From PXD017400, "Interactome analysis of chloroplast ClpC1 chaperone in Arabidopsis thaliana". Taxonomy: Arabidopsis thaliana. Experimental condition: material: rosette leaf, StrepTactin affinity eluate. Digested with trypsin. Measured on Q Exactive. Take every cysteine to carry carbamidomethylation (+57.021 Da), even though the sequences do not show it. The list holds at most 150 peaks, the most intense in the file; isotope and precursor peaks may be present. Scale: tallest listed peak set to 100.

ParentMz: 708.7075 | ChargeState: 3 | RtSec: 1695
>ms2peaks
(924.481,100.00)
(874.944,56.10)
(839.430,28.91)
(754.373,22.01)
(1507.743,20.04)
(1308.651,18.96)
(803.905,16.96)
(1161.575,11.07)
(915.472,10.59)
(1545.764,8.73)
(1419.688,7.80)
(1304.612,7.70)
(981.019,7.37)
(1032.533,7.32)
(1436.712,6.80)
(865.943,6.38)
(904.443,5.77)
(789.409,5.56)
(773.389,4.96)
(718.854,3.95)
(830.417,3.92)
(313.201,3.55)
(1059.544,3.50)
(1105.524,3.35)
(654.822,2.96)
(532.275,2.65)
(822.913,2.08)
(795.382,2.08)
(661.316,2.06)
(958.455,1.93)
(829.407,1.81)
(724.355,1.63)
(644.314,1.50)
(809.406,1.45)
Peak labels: 532.275 is y(5) | 661.316 is y(6) | 789.409 is y(7) | 904.443 is y(8) | 1032.533 is y(9) | 1161.575 is y(10) | 1308.651 is y(11) | 654.822 is y(11)^2 | 1436.712 is y(12) | 718.854 is y(12)^2 | 1507.743 is y(13) | 754.373 is y(13)^2 | 803.905 is y(14)^2 | 839.430 is y(15)^2 | 874.944 is y(16)^2 | 924.481 is y(17)^2 | 981.019 is y(18)^2 | 1419.688 is y(12)-NH3 | 830.417 is y(15)-H2O^2 | 865.943 is y(16)-H2O^2 | 915.472 is y(17)-H2O^2
Interpretation: YIVAAVAQFEKDKENDVGK (prob. 99%)
PTMs: none
Calculated mass: 2123.0899 Da
Cleavages seen: 14 of 18
Measured neutral mass: 2123.101 Da
Order taken from the database: N15-K19